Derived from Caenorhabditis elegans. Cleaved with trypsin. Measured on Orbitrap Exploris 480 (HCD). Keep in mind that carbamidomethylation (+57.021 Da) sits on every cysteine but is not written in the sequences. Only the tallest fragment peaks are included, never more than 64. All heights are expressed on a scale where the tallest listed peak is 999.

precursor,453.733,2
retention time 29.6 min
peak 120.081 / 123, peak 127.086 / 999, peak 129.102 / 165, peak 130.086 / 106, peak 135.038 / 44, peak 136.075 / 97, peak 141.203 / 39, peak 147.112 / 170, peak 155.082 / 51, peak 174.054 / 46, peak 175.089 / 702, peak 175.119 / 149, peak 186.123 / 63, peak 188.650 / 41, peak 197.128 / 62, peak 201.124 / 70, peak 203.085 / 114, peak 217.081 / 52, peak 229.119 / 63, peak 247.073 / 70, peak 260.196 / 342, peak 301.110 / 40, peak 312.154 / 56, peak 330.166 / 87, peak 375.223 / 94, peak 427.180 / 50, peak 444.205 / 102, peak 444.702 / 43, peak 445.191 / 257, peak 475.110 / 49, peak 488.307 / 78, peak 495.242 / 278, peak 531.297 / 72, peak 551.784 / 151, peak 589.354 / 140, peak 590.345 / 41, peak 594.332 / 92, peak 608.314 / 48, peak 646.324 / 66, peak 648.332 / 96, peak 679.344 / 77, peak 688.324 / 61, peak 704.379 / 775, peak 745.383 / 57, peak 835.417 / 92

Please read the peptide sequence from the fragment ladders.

With m/z 453.733 and charge 2+, the precursor has a neutral mass of 905.451 Da.

y series read C-terminus first; origin at water plus a proton (19.018):
y1 147.112: +128.094 = K
y2 260.196: +113.084 = L/I
y3 375.223: +115.027 = D
y4 488.307: +113.084 = L/I
y5 589.354: +101.047 = T
y6 704.379: +115.025 = D
y7 835.417: +131.038 = M
Interval from the last y ion to the full peptide (MH+): 71.04 = A

Match: AMDTLDIK, calculated mass 905.453 Da. Note that the steps do not separate L from I.

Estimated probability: 99%
Fragment ions:
704.379	y6
175.089	a2
260.196	y2
445.191	internal DTLD
147.112	y1
129.102	y1-H2O
589.354	y5
203.085	b2
130.086	y1-NH3
375.223	y3
835.417	y7
330.166	internal DTL
488.307	y4
201.124	internal LD-CO
247.073	internal MD
229.119	internal LD
312.154	internal DTL-H2O
217.081	internal DT